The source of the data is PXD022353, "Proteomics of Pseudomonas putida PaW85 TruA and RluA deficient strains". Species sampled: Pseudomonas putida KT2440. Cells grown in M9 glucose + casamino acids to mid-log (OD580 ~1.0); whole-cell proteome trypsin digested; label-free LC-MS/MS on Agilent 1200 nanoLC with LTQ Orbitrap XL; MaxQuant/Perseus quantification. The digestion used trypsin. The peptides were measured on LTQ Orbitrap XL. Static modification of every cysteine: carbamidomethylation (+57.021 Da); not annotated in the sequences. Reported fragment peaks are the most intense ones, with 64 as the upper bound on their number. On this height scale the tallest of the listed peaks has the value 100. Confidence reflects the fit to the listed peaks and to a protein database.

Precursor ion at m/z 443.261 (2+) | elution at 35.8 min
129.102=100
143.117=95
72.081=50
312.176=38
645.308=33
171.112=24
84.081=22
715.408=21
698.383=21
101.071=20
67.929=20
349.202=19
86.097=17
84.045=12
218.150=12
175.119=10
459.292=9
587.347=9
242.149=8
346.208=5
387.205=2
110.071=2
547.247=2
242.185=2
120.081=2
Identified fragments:
218.150  y2 +AK
346.208  y3 +Q
459.292  y4 +L
587.347  y5 +Q
715.408  y6 +Q
171.112  b2 +AV
129.102  y1-H2O
698.383  y6-NH3
143.117  a2
242.149  int. QL
72.081  imm V
84.045  imm Q-NH3
84.081  imm K-NH3
86.097  imm L/I
101.071  imm Q
Interpretation: AVQQLQAK (99%)
Chemical formula: C38H68N12O12; Share of listed intensity explained: 77%; Cleavages seen: 5 of 7; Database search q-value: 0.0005; Protein match: Thiol:disulfide interchange protein (dsbG, Q88F62); Observed mass: 884.507 Da; Stretches of unproven order: A1-V2, A7-K8